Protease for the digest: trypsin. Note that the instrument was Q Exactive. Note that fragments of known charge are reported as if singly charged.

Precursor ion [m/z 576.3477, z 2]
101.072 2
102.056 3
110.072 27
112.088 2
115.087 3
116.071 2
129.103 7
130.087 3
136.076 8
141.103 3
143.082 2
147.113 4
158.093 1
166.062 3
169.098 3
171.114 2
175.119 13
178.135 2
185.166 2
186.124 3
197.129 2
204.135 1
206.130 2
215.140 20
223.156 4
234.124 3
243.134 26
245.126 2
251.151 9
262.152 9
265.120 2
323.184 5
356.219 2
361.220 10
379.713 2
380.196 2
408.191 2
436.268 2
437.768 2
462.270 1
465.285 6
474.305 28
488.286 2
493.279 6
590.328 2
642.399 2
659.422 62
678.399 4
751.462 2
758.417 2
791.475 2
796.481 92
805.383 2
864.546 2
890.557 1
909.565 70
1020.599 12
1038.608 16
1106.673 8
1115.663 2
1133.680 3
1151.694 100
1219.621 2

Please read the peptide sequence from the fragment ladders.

At charge 2+, a precursor m/z of 576.3477 gives a neutral mass of 1150.681 Da.

y series (read from the C-terminus; start 19.018, water plus a proton):
y1 175.119: +156.101 = R
y2 262.152: +87.033 = S
y3 361.220: +99.068 = V
y4 474.305: +113.085 = L/I
y5 659.422: +185.117 = K(+57.02)
y6 796.481: +137.059 = H
y7 909.565: +113.084 = L/I
y8 1038.608: +129.043 = E
MH+ exceeds the last y ion by 113.08, corresponding to L/I

b fragments, read from the N-terminus, starting with one proton (1.007):
b2 243.134: +242.127 = a gap (could be E + L/I, or K + N, in either order)
b3 356.219: +113.085 = L/I
b4 493.279: +137.060 = H
b5 678.399: +185.120 = K(+57.02)
b6 791.475: +113.076 = L/I
What remains between the final b ion and the whole peptide (MH+, less water)? 342.20 = a gap, not read here

The matched peptide reads LELHK[+57.0215]LVSR and has a calculated mass of 1150.682 Da. Telling L from I takes more than these masses.

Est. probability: 90%
Ions assigned: y1 at 175.119; y2 at 262.152; y3 at 361.220; y4 at 474.305; y5 at 659.422; y6 at 796.481; y7 at 909.565; y8 at 1038.608; b2 at 243.134; b3 at 356.219; b4 at 493.279; b5 at 678.399; b6 at 791.475; y1-NH3 at 158.093; y2-NH3 at 245.126; y5-NH3 at 642.399; y8-H2O at 1020.599; a2 at 215.140; a4 at 465.285; prec at 1151.694; internal LH-CO at 223.156; internal LH at 251.151; internal HK[+57.0215] at 323.184; internal ELH at 380.196; internal LHK[+57.0215] at 436.268; imm E at 102.056; imm H at 110.072; imm R-NH3 at 112.088